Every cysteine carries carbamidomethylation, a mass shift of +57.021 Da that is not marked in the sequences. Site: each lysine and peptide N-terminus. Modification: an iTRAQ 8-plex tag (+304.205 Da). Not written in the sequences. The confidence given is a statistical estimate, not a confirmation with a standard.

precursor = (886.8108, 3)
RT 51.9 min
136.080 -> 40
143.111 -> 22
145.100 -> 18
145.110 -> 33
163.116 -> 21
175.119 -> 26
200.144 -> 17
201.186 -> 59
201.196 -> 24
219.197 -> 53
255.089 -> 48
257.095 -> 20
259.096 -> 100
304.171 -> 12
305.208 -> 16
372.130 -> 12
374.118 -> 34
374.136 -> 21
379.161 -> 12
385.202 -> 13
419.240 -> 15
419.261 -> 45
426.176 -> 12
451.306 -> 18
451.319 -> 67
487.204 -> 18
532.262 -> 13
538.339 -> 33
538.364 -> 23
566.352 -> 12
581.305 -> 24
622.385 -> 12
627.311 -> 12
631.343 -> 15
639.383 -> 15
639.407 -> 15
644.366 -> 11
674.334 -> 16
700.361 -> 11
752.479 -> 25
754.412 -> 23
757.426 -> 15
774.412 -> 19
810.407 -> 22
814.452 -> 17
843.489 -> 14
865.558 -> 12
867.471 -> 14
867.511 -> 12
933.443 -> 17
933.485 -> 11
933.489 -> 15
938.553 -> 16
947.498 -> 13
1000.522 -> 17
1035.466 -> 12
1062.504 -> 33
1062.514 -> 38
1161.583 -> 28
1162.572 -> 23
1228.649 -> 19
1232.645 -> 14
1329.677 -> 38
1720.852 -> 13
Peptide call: RPEMDEVVSMLEAIDTSK, probability 90%
Precursor error: +9.0 ppm | Explained intensity: 19% | Cleavages seen: 8 of 17 | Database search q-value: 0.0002 | Neutral mass: 2657.411 Da
Peak assignments:
451.319 → y1
581.305 → b7++
639.407 → y3
754.412 → y4
867.511 → y5
933.485 → b5
938.553 → y6
1062.514 → b6
1161.583 → b7
1329.677 → b9-H2O
1720.852 → b12

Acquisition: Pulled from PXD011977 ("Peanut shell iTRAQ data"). The biological material was derived from Arachis hypogaea. Recorded for this sample: run type: fraction series; material: shell; extract: high-pH reversed-phase peptide fraction; itraq channels: mixed treatment conditions. Digested with trypsin. Measured on TripleTOF 5600.